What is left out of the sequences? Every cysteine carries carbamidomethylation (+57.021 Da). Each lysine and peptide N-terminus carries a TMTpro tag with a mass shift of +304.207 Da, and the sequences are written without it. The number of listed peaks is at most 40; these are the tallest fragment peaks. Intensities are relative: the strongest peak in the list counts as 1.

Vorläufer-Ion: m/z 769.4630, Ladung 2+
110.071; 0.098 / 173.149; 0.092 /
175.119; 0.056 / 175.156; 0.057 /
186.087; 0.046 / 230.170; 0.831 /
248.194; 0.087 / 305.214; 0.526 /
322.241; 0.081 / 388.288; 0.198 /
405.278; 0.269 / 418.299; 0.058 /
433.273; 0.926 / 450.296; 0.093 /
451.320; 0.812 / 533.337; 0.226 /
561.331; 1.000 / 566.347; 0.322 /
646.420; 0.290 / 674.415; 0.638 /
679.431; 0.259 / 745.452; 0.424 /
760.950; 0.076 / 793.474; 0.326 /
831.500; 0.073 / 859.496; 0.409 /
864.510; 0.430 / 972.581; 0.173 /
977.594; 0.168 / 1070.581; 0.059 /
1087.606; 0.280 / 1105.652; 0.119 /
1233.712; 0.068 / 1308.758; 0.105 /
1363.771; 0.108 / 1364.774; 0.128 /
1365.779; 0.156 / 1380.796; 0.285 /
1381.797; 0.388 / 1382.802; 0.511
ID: QQIANLDK [very high]
Chemical formula: C55[13C]14H118N14[15N]4O20
Calculated mass: 1536.9121 Da
Intensity explained: 70%
Organism: Homo sapiens
Residues the ladder does not order: none
Fragment annotation: 186.087 -> int AN | 305.214 -> whole tag | 405.278 -> a(1) | 433.273 -> b(1) | 451.320 -> y(1) | 533.337 -> a(2) | 561.331 -> b(2) | 566.347 -> y(2) | 646.420 -> a(3) | 674.415 -> b(3) | 679.431 -> y(3) | 745.452 -> b(4) | 760.950 -> precursor-NH3^2+ | 793.474 -> y(4) | 831.500 -> a(5) | 859.496 -> b(5) | 864.510 -> y(5) | 972.581 -> b(6) | 977.594 -> y(6) | 1070.581 -> b(7)-NH3 | 1087.606 -> b(7) | 1105.652 -> y(7)

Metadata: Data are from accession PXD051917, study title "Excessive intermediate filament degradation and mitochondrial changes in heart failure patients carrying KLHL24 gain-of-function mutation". Taxonomy: Homo sapiens. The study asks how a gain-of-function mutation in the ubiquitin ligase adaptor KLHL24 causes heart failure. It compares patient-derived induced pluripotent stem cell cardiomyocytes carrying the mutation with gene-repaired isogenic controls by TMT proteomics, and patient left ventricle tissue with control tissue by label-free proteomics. Digestion was done with trypsin. Fragmentation was carried out by HCD, with Orbitrap Exploris 480 as the instrument.